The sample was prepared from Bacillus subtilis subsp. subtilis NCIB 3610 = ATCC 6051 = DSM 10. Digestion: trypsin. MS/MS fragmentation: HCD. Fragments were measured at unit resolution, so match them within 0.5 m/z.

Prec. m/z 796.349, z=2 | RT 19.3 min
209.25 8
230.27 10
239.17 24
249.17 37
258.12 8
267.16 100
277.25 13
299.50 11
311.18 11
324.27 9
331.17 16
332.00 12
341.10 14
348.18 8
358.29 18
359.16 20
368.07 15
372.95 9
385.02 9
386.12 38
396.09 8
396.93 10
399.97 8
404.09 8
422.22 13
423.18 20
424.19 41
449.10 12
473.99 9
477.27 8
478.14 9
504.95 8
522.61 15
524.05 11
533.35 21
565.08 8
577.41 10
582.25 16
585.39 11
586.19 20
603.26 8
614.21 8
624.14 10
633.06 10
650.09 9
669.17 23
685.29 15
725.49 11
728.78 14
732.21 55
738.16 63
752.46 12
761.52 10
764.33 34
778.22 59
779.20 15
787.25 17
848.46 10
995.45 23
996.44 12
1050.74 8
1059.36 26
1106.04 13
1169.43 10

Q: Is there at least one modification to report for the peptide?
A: Yes. To report: oxidation on M10.

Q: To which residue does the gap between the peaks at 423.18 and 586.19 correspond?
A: Delta = 163.01; match: tyrosine (Y) (residue mass 163.06).

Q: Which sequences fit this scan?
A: HEHEPNVYYM(ox)EK
P(correct): 99%

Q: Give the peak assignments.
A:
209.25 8 ?
230.27 10 ?
239.17 24 a2
249.17 37 b2-H2O
258.12 8 y2-H2O
267.16 100 b2
277.25 13 ?
299.50 11 ?
311.18 11 ?
324.27 9 ?
331.17 16 ?
332.00 12 ?
341.10 14 ?
348.18 8 ?
358.29 18 ?
359.16 20 ?
368.07 15 ?
372.95 9 ?
385.02 9 ?
386.12 38 b3-H2O
396.09 8 ?
396.93 10 ?
399.97 8 ?
404.09 8 b3
422.22 13 ?
423.18 20 y3
424.19 41 ?
449.10 12 ?
473.99 9 ?
477.27 8 ?
478.14 9 ?
504.95 8 a4
522.61 15 ?
524.05 11 ?
533.35 21 b4
565.08 8 ?
577.41 10 ?
582.25 16 ?
585.39 11 ?
586.19 20 y4
603.26 8 ?
614.21 8 ?
624.14 10 ?
633.06 10 ?
650.09 9 ?
669.17 23 ?
685.29 15 ?
725.49 11 ?
728.78 14 ?
732.21 55 y5-NH3
738.16 63 ?
752.46 12 ?
761.52 10 ?
764.33 34 ?
778.22 59 ?
779.20 15 ?
787.25 17 parent-H2O++
848.46 10 y6
995.45 23 ?
996.44 12 ?
1050.74 8 ?
1059.36 26 y8
1106.04 13 ?
1169.43 10 b9